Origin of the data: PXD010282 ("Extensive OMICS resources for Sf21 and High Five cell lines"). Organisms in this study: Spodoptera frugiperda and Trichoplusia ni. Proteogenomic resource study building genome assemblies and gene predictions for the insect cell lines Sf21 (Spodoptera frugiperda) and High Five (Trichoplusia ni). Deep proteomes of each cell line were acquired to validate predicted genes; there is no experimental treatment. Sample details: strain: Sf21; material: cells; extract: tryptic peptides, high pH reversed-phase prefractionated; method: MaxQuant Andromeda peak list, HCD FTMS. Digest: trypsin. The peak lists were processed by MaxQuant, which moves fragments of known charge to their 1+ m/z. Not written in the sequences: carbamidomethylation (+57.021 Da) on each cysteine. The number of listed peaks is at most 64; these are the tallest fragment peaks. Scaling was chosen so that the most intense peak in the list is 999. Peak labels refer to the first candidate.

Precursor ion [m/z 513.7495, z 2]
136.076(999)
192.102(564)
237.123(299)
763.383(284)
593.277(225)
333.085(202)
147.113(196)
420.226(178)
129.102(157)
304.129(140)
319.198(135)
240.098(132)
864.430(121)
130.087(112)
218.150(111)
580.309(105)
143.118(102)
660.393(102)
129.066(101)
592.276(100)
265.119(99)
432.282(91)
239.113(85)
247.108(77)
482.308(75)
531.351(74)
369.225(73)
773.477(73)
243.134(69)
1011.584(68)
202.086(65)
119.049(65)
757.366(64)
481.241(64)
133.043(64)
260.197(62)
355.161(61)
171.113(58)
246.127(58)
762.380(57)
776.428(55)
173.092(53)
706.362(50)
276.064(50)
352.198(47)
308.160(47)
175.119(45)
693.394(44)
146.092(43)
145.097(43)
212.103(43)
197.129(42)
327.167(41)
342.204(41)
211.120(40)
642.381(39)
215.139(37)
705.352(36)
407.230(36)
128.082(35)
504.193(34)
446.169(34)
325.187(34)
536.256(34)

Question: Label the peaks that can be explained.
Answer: 129.10 -> y1-H2O, 130.09 -> y1-NH3, 133.04 -> imm C(cam), 136.08 -> imm Y, 147.11 -> y1, 237.12 -> a2, 247.11 -> b2-H2O, 260.20 -> y2, 265.12 -> b2, 304.13 -> b3-H2O, 333.09 -> internal GDC, 420.23 -> y3, 446.17 -> internal IGDC, 592.28 -> y5, 762.38 -> y7

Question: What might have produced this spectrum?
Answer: YTGIGDCIK (0.99)

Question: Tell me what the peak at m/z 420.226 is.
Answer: The m/z 420.226 peak is y3, meaning the last 3 residues (CIK), charge 1+.

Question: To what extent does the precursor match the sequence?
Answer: Calc. m/z 513.7499, error -0.7 ppm.

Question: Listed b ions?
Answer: b2.